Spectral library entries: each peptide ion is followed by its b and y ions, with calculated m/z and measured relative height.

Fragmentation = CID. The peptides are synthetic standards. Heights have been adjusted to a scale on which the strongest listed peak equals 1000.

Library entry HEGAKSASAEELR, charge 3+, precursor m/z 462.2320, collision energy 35
175.119 ... 250 "y1"
262.135 ... 38 "b5^2"
267.109 ... 327 "b2"
288.203 ... 885 "y2"
305.651 ... 135 "b6^2"
309.166 ... 38 "y5^2"
324.130 ... 77 "b3"
341.169 ... 192 "b7^2"
352.682 ... 77 "y6^2"
384.685 ... 96 "b8^2"
388.201 ... 77 "y7^2"
395.167 ... 289 "b4"
417.246 ... 231 "y3"
420.204 ... 115 "b9^2"
431.717 ... 115 "y8^2"
484.725 ... 96 "b10^2"
495.764 ... 77 "y9^2"
523.262 ... 481 "b5"
531.283 ... 173 "y10^2"
546.288 ... 481 "y4"
549.247 ... 615 "b11^2"
559.794 ... 1000 "y11^2"
605.789 ... 58 "b12^2"
610.294 ... 58 "b6"
617.325 ... 404 "y5"
624.315 ... 846 "y12^2"
681.331 ... 38 "b7"
704.357 ... 615 "y6"
768.363 ... 38 "b8"
775.394 ... 173 "y7"
862.427 ... 212 "y8"

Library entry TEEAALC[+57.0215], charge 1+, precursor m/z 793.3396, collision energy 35
292.133 ... 110 "y2"
360.140 ... 50 "b3"
363.170 ... 80 "y3"
431.177 ... 40 "b4"
434.207 ... 60 "y4"
502.214 ... 300 "b5"
563.249 ... 90 "y5"
615.298 ... 1000 "b6"

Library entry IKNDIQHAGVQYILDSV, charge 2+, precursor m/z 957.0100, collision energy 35
433.229 ... 20 "y4"
471.256 ... 40 "b4"
546.313 ... 30 "y5"
584.340 ... 40 "b5"
602.825 ... 20 "b11^2"
684.357 ... 170 "b12^2"
709.377 ... 50 "y6"
712.399 ... 60 "b6"
740.899 ... 490 "b13^2"
797.441 ... 490 "b14^2"
837.435 ... 70 "y7"
849.458 ... 120 "b7"
854.954 ... 1000 "b15^2"
898.471 ... 390 "b16^2"
900.468 ... 40 "y16^2"
920.495 ... 170 "b8"
977.516 ... 30 "b9"
993.525 ... 20 "y9"
1064.562 ... 30 "y10"
1076.585 ... 190 "b10"
1201.621 ... 110 "y11"
1204.643 ... 160 "b11"
1329.680 ... 30 "y12"
1367.707 ... 120 "b12"
1442.764 ... 50 "y13"
1480.791 ... 130 "b13"
1557.791 ... 10 "y14"
1593.875 ... 10 "b14"
1671.834 ... 30 "y15"

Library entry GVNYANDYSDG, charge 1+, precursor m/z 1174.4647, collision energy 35
434.203 ... 31 "b4"
441.162 ... 20 "y4"
505.241 ... 61 "b5"
556.189 ... 10 "y5"
619.283 ... 102 "b6"
670.231 ... 184 "y6"
734.310 ... 224 "b7"
741.269 ... 224 "y7"
897.374 ... 1000 "b8"
904.332 ... 286 "y8"
984.406 ... 439 "b9"
1018.375 ... 449 "y9"
1099.433 ... 786 "b10"